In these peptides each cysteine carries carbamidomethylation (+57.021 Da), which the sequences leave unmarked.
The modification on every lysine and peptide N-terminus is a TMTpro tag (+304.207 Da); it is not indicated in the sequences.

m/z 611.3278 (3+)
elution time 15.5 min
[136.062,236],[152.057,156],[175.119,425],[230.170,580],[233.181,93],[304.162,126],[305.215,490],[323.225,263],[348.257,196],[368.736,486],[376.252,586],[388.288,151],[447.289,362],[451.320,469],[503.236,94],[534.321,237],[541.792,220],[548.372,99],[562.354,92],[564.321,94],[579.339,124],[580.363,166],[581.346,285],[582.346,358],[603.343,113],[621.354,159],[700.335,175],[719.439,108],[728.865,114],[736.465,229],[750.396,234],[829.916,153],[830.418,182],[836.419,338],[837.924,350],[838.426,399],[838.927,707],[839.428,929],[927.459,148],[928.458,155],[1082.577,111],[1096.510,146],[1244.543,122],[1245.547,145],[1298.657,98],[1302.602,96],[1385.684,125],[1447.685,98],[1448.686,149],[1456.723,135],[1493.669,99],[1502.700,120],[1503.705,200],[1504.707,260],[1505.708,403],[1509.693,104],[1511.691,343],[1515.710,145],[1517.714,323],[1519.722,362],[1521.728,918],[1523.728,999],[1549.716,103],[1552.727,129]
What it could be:
#1 AASSESSGDREK | 99%
Theoretical neutral mass: 1830.9569 Da | Intensity explained: 29% | Organism: Mus musculus
Explained peaks: cleaved tag (305.215), a1 (348.257), y3^2+ (368.736), b1 (376.252), b2 (447.289), y1 (451.320), b3 (534.321), y7^2+ (541.792), y2-18 (562.354), y2 (580.363), b4-18 (603.343), b4 (621.354), y3-17 (719.439), y11^2+ (728.865), y3 (736.465), b5 (750.396), y7 (1082.577), b9 (1096.510), y9 (1298.657), y10 (1385.684), y11 (1456.723)

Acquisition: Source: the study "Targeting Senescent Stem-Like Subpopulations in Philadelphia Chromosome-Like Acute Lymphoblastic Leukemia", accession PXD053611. The sample was obtained from Mus musculus. Sample conditions: run type: fraction series; material: leukemia cells from xenograft; health: CRLF2-rearranged Ph-like B-cell acute lymphoblastic leukemia; treatment: ruxolitinib in vivo; extract: TiO2 phosphopeptide enrichment; mixed channels: ruxolitinib 0, 3, 7, 28, 56 days in two xenograft models; fraction: 12. The proteins underwent trypsin digestion. The fragmentation method was HCD, and the measurements were made on Q Exactive HF.